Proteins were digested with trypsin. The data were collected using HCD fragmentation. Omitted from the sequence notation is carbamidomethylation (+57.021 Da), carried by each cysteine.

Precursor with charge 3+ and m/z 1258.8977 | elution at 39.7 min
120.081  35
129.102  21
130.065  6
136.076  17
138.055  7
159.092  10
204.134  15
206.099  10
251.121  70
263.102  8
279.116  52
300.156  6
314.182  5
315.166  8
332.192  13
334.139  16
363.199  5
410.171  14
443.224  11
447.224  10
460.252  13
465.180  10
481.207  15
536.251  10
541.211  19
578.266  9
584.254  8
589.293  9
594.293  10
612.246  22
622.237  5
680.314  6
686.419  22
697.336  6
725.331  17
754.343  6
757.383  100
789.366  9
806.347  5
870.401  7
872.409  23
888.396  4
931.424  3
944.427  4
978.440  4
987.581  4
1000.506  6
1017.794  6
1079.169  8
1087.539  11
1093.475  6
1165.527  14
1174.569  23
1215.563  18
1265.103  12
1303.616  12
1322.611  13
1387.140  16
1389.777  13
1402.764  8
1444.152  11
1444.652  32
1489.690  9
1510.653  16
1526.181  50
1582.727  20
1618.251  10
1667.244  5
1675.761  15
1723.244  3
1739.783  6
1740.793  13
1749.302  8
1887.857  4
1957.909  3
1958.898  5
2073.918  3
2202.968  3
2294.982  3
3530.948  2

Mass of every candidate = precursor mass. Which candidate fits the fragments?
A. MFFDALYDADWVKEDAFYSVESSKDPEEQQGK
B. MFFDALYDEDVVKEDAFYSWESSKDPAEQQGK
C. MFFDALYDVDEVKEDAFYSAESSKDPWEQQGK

The answer is B. For the b and y ions, the match counts are 10 for A, 20 for B and 16 for C.

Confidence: 0.99
Ion assignments: 204.134 -> y2, 332.192 -> y3, 460.252 -> y4, 589.293 -> y5, 757.383 -> y7, 872.409 -> y8, 1000.506 -> y9, 1087.539 -> y10, 1174.569 -> y11, 1303.616 -> y12, 1489.690 -> y13, 1739.783 -> y15, 870.401 -> y15^2, 1165.527 -> y20^2, 1444.152 -> y25^2, 279.116 -> b2, 541.211 -> b4, 612.246 -> b5, 725.331 -> b6, 888.396 -> b7, 129.102 -> y1-H2O, 314.182 -> y3-H2O, 315.166 -> y3-NH3, 443.224 -> y4-NH3, 251.121 -> a2, 584.254 -> a5, 697.336 -> a6, 263.102 -> FD internal, 300.156 -> DAL internal, 334.139 -> FDA internal, 410.171 -> FFD internal, 447.224 -> FDAL internal, 481.207 -> FFDA internal, 120.081 -> imm F, 136.076 -> imm Y, 159.092 -> imm W, 1444.652 -> y25^2 isotope